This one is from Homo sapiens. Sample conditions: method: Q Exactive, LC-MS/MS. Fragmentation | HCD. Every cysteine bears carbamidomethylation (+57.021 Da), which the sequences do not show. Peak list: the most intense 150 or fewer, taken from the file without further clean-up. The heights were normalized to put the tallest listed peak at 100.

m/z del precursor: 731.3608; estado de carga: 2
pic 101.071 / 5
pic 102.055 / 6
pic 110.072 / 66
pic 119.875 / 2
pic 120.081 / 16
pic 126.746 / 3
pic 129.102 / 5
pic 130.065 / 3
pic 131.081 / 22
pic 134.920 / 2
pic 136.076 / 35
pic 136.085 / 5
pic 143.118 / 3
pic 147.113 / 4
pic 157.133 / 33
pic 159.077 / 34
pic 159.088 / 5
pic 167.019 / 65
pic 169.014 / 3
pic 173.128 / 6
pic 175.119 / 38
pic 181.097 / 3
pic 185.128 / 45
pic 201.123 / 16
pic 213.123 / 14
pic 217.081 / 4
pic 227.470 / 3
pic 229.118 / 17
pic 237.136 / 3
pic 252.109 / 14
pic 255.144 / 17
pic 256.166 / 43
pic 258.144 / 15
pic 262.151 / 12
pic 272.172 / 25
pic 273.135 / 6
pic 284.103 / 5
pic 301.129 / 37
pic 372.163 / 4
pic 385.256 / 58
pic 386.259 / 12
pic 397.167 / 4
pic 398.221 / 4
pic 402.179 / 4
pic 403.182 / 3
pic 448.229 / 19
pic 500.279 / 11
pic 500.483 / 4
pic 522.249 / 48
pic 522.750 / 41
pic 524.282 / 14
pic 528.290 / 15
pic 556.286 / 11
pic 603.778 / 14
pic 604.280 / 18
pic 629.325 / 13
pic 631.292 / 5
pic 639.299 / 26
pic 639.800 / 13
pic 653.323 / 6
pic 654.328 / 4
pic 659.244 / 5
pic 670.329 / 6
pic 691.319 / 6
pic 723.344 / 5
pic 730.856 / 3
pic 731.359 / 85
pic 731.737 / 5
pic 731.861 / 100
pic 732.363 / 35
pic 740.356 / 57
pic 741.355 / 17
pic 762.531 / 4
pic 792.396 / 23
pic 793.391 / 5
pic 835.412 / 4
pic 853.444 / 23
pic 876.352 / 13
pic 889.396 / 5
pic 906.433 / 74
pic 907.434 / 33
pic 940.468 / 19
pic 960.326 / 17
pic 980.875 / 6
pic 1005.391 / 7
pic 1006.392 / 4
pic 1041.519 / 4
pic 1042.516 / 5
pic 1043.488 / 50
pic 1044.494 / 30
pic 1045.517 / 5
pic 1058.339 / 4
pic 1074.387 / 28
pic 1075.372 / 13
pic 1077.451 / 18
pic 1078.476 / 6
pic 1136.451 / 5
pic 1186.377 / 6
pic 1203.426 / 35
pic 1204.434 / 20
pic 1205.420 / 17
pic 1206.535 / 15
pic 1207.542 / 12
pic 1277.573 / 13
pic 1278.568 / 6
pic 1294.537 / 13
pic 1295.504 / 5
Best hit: ALAYHNYEDLPR (secure, 99%)
Formula: C66H96N18O20; Explained intensity: 61%; Backbone bonds with an ion: 10 of 11; Source protein: Bile acid-CoA:amino acid N-acyltransferase (BAAT, Q14032); Organism: Homo sapiens; Order not shown by the fragments: A1-L2
Interpreted peaks: prec++ iso1 731.86, prec++ 731.36, y7+ 906.43, imm. H 110.07, y3+ 385.26, y8+ 1043.49, y8++ 522.25, b2+ 185.13, b3+ 256.17, y8++ iso1 522.75, y1+ 175.12, YH internal 301.13, prec++ iso2 732.36, imm. Y 136.08, y7+ iso1 907.43, a2+ 157.13, y8+ iso1 1044.49, y10++ 639.30, y2+ 272.17, y6+ 792.40, b9+ 1077.45, y9++ iso1 604.28, y2-NH3+ 255.14, DL internal 229.12, DL-CO internal 201.12, a5+ 528.29, HN internal 252.11, y9++ 603.78, y5+ 629.33, y10++ iso1 639.80, y3+ iso1 386.26, b5+ 556.29, y4+ 500.28, YH-CO internal 273.14, b6+ 670.33, imm. E 102.06, y7-NH3+ 889.40